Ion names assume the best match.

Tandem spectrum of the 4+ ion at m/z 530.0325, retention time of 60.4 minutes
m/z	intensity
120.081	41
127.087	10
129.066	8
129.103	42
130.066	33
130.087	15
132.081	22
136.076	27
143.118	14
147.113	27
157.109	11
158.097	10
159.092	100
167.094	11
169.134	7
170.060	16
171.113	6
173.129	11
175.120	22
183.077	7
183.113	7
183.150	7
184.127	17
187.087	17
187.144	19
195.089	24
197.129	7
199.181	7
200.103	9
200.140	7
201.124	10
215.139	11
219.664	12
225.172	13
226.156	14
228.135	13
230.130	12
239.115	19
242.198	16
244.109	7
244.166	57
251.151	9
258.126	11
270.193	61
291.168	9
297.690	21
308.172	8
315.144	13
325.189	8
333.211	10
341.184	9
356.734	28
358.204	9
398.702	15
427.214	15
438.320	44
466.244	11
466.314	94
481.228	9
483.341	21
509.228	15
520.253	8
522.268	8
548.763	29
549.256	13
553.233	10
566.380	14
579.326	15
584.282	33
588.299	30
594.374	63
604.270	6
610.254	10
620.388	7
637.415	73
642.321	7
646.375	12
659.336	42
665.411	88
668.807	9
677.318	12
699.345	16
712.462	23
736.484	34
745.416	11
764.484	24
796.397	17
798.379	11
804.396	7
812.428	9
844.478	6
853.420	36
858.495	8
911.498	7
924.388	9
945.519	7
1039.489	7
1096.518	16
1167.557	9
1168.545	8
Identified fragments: 147.113 y1 +K | 244.166 y2 +P | 588.299 y5 +SE(me)N | 659.336 y6 +A | 796.397 y7 +H | 398.702 y7²⁺ | 853.420 y8 +G | 427.214 y8²⁺ | 1039.489 y9 +W | 520.253 y9²⁺ | 1096.518 y10 +G | 548.763 y10²⁺ | 1167.557 y11 +A | 584.282 y11²⁺ | 677.318 y12²⁺ +W | 270.193 b2 +RI | 184.127 b3²⁺ +P | 466.314 b4 +V | 594.374 b5 +Q | 297.690 b5²⁺ | 665.411 b6 +A | 333.211 b6²⁺ | 764.484 b7 +V | 129.103 y1-H2O | 130.087 y1-NH3 | 226.156 y2-H2O | 341.184 y3-NH3 | 668.807 y12-NH3²⁺ | 127.087 b2-NH3²⁺ | 175.120 b3-H2O²⁺ | 242.198 a2 | 438.320 a4 | 566.380 a5 | 637.415 a6 | 736.484 a7 | 129.066 int(AG) | 143.118 int(AV-CO) | 167.094 int(GH-CO) | 169.134 int(PV-CO) | 171.113 int(AV) | 195.089 int(GH) | 197.129 int(PV) | 200.103 int(QA) | 200.140 int(VQ-CO) | 228.135 int(VQ) | 230.130 int(WA-CO) | 244.109 int(GW) | 258.126 int(WA) | 315.144 int(WAG) | 325.189 int(PVQ) | 159.092 imm. W
Putative IDs:
1. RIPVQAVWAGWGHASE(me)NPK (confidence 90%)
Molecular formula: C97H145N29O25
Theoretical neutral mass: 2116.0966 Da
Error: +2.0 ppm
Bond coverage: 15 of 18
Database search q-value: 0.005
Measured neutral mass: 2116.101 Da

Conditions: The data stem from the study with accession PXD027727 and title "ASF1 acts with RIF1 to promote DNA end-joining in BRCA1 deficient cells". The sample analysed here came from Homo sapiens. Sample conditions: strain: HEK293T; material: cells; genotype: SFB tag knock-in at endogenous RIF1 N-terminus; treatment: bait: SFB-RIF1; extract: soluble fraction, tandem affinity purification. Digestion was done with trypsin. Which instrument and fragmentation? Q Exactive HF and HCD.